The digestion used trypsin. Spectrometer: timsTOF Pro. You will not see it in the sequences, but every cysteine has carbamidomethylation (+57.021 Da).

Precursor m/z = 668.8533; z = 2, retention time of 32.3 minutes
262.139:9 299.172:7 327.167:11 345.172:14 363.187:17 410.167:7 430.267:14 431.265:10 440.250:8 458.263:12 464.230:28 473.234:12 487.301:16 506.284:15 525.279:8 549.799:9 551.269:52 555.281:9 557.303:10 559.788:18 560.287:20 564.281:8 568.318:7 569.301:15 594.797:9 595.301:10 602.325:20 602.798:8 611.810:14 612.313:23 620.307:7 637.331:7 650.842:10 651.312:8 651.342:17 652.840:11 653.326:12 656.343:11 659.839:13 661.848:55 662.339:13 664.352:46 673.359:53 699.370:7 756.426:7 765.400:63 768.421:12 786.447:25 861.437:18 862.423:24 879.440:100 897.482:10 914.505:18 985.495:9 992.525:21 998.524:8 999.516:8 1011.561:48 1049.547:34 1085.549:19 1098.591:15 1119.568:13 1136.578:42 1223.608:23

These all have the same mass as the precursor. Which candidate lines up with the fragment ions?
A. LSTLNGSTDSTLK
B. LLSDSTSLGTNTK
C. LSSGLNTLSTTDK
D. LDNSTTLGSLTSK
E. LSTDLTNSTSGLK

C. Matched b and y ions by option: 5 for A, 2 for B, 17 for C, 2 for D and 3 for E.

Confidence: 99%
Peak labels:
m/z 262.139: y2
m/z 327.167: b4-18
m/z 345.172: b4
m/z 363.187: y3
m/z 430.267: a5
m/z 440.250: b5-18
m/z 458.263: b5
m/z 464.230: y4
m/z 525.279: y10^2+
m/z 551.269: y5
m/z 555.281: b6-17
m/z 559.788: y11-18^2+
m/z 560.287: y11-17^2+
m/z 612.313: y12^2+
m/z 659.839: precursor-18^2+
m/z 664.352: y6
m/z 673.359: b7
m/z 765.400: y7
m/z 768.421: b8-18
m/z 786.447: b8
m/z 861.437: y8-18
m/z 862.423: y8-17
m/z 879.440: y8
m/z 992.525: y9
m/z 1049.547: y10
m/z 1119.568: y11-17
m/z 1136.578: y11
m/z 1223.608: y12